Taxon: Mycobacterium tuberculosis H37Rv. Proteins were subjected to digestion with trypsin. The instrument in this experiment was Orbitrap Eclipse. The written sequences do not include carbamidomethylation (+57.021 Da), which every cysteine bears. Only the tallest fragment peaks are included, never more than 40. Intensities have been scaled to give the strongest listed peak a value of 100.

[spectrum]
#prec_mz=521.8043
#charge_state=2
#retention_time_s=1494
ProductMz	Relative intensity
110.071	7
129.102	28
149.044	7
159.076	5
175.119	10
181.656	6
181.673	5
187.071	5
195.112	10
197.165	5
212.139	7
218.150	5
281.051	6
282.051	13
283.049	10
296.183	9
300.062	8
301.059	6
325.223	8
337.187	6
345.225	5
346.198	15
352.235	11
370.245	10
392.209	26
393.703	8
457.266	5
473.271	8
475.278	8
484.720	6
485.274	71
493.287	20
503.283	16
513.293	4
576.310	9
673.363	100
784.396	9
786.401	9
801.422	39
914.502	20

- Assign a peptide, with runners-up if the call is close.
  KIQPSGSVAR
Certainty: very high, 99%

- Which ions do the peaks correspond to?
  y7 = 673.363 | y8 = 801.422 | y8-H2O++ = 392.209 | y9 = 914.502 | b3-H2O = 352.235 | b3 = 370.245 | y1 = 175.119 | y6 = 576.310 | y8-NH3 = 784.396 | y7++ = 337.187 | y3 = 345.225 | prec-NH3++ = 513.293

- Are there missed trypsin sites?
  After K1; 1 in total.